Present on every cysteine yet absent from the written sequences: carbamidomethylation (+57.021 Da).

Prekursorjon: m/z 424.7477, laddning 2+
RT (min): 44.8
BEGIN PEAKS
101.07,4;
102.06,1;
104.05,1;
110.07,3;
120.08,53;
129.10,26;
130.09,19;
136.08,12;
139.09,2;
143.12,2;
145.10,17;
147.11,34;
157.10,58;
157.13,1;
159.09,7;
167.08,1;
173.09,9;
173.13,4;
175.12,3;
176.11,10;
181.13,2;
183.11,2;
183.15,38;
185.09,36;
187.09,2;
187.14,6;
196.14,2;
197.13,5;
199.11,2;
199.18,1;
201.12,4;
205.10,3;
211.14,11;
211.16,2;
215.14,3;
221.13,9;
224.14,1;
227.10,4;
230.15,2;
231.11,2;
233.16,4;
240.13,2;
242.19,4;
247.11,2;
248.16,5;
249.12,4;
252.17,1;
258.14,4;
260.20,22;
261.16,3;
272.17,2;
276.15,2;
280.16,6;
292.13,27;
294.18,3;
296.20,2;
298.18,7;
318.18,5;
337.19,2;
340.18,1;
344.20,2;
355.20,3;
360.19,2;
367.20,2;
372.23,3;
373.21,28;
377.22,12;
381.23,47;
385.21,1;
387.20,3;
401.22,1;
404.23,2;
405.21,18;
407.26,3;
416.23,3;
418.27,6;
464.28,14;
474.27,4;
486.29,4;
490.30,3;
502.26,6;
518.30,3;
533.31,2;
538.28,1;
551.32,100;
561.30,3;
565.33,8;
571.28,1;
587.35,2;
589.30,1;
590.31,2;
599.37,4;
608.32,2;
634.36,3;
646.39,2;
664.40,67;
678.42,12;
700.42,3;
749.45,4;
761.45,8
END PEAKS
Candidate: SPISGFLK
Conf.: 99%
Elemental formula: C40H65N9O11; Calculated mass: 847.4804 Da; Error: +0.6 ppm; Intensity explained: 72%; Backbone bonds with an ion: 7 of 7; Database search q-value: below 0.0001
Annotated peaks: 120.08 immonium F | 129.10 y_1-H2O | 130.09 y_1-NH3 | 147.11 y_1 | 157.10 a_2 | 167.08 b_2-H2O | 173.13 int IS-CO | 183.11 int IS-H2O | 183.15 int PI-CO | 185.09 b_2 | 201.12 int IS | 205.10 int GF | 211.14 int PI | 233.16 int FL-CO | 240.13 int ISG-H2O | 242.19 y_2-H2O | 258.14 int ISG | 260.20 y_2 | 261.16 int FL | 280.16 b_3-H2O | 292.13 int SGF | 298.18 b_3 | 318.18 int GFL | 355.20 int PISG | 367.20 b_4-H2O | 372.23 y_7-H2O++ | 381.23 y_7++ | 385.21 b_4 | 405.21 int ISGF | 407.26 y_3 | 416.23 precursor-NH3++ | 464.28 y_4 | 502.26 int PISGF | 533.31 y_5-H2O | 551.32 y_5 | 561.30 a_6 | 571.28 b_6-H2O | 589.30 b_6 | 646.39 y_6-H2O | 664.40 y_6 | 761.45 y_7

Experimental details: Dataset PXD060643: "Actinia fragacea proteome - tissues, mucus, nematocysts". Origin (species): Actinia fragacea. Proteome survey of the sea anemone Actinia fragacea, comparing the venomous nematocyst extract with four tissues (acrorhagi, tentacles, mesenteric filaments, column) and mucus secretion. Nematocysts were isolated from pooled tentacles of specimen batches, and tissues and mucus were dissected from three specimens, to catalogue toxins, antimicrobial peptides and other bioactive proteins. Sample details: material: nematocysts; extract: SDT buffer protein extract, trypsin digest. The protein sample was treated with trypsin for digestion. Instrument | Q Exactive HF.